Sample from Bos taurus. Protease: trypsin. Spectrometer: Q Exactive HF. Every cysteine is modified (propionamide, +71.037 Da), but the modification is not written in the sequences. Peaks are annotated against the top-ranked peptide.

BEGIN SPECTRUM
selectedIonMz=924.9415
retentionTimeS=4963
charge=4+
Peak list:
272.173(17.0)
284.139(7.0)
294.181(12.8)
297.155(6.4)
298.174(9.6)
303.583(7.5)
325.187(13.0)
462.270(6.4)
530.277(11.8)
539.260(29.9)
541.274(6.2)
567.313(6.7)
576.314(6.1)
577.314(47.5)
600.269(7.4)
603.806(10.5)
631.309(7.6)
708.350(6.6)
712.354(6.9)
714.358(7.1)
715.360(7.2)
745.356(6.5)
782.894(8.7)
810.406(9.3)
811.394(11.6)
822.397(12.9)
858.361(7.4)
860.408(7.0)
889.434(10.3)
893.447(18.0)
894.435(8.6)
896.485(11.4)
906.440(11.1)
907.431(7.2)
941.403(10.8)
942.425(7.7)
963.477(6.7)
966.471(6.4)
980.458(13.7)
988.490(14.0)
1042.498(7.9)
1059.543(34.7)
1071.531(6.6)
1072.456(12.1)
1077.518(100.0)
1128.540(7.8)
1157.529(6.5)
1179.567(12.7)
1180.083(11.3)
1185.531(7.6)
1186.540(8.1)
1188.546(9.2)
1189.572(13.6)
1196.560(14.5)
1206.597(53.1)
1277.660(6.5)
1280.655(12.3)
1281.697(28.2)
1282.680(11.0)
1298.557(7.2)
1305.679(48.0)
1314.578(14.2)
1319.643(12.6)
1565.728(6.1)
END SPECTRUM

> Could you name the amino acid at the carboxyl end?
The residue is lysine (K).

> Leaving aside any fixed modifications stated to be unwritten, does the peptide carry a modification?
No, none.

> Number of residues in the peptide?
Number of residues: 33.

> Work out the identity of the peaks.
294.181 → y2
577.314 → y4
708.350 → y5
822.397 → y6
893.447 → y7
980.458 → y8
1077.518 → y9
539.260 → y9^2
1319.643 → y11
1565.728 → y13
1196.560 → y21^2
462.270 → b4
576.314 → b5
889.434 → b8
988.490 → b9
1059.543 → b10
530.277 → b10^2
1206.597 → b11
603.806 → b11^2
1305.679 → b12
1189.572 → b22^2
1188.546 → y10-18
284.139 → internal-PW
298.174 → internal-PIS
541.274 → internal-PISGW
631.309 → internal-PDTVAF

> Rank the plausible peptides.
{"KIGYNPDTVAFVPISGWNGDDMLEPSANMPWFK": "near certain, 99%"}

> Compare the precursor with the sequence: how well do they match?
Computed m/z 924.9430, giving -1.6 ppm error.

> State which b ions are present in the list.
b4, b5, b8, b9, b10, b11, b12 and b22.

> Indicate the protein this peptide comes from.
Elongation factor 1-alpha (A0AAA9SJW2), residues 179 to 211.

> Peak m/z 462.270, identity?
m/z 462.270 is due to b4, that is, the first 4 residues (KIGY), charge 1+.